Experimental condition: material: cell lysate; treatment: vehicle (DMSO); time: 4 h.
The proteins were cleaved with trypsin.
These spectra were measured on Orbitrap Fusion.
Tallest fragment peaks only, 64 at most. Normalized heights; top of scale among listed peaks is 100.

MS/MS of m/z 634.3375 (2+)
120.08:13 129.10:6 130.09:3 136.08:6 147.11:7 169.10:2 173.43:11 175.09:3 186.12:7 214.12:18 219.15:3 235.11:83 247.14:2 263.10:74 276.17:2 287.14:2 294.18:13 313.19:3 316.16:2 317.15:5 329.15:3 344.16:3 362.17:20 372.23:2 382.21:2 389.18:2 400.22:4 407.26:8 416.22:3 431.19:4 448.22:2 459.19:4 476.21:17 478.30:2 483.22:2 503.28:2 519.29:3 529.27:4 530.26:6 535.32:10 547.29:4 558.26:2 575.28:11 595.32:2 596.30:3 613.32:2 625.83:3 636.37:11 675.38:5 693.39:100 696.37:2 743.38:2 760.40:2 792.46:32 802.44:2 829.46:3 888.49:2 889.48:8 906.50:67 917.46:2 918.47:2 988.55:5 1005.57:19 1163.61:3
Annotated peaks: y1 +K 147.11, y2 +F 294.18, y3 +L 407.26, y4 +A 478.30, y5 +G 535.32, y6 +T 636.37, y7 +G 693.39, y8 +V 792.46, y9 +N 906.50, y10 +V 1005.57, b2 +DF 263.10, b3 +V 362.17, b4 +N 476.21, b5 +V 575.28, y1-H2O 129.10, y1-NH3 130.09, y2-H2O 276.17, y7-H2O 675.38, y9-H2O 888.49, y9-NH3 889.48, y10-NH3 988.55, b3-H2O 344.16, b4-NH3 459.19, b5-NH3 558.26, a2 235.11, a4 448.22, a5 547.29, precursor-NH3²⁺ 625.83, VN-CO internal 186.12, VN internal 214.12, FV-CO internal 219.15, FV internal 247.14, GTGA internal 287.14, VNV internal 313.19, imm(F) 120.08
Potential peptides:
1) DFVNVGTGALFK 0.99
Theoretical neutral mass: 1266.6608 Da; Error: -0.3 ppm; Explained intensity: 86%; Bond coverage: 10 of 11; Neutral mass: 1266.660 Da; Residues the ladder does not order: D1-F2